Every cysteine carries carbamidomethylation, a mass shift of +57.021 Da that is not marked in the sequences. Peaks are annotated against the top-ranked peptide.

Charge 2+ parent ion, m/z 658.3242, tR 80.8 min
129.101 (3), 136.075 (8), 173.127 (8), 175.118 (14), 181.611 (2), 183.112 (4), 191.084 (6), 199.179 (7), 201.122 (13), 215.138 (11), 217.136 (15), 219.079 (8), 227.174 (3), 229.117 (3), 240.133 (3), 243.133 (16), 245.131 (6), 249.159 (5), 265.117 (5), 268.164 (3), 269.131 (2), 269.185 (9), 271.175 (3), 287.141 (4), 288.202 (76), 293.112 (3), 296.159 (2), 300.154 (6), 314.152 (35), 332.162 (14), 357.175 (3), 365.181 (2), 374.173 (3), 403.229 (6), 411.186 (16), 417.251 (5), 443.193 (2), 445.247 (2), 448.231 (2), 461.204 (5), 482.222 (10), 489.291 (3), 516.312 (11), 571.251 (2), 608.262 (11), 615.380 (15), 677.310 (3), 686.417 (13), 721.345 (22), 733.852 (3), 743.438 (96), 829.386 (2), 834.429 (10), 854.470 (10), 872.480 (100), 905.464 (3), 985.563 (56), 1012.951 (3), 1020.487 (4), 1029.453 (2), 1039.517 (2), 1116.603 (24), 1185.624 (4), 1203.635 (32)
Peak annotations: 175.12 = y1 +R; 288.20 = y2 +L; 448.23 = y3 +C; 608.26 = y4 +C; 721.35 = y5 +L; 834.43 = y6 +I; 905.46 = y7 +A; 1020.49 = y8 +D; 296.16 = b3 +(pyro)-QAI; 411.19 = b4 +D; 482.22 = b5 +A; 271.18 = y2-NH3; 268.16 = a3; 300.15 = internal AID
Proposed peptide: (pyro)-QAIDAILCCLR
How sure: near certain
Other contenders: none
Calculated monoisotopic mass: 1314.6424 Da
Explained intensity: 23%
Organism: Mus musculus
Measured neutral mass: 1314.634 Da
Stretches of unproven order: Q1-I3

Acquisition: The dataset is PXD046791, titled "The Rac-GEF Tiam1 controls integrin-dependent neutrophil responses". Sampled organism(s): Mus musculus. Recorded for this sample: material: neutrophils; treatment: fMLP; bait GST-Rac1-G15A; extract: GST-Rac1-G15A pull-down, high-pH reversed-phase fractions. Digest: trypsin. Note that the data were acquired on Orbitrap Fusion Lumos with HCD fragmentation.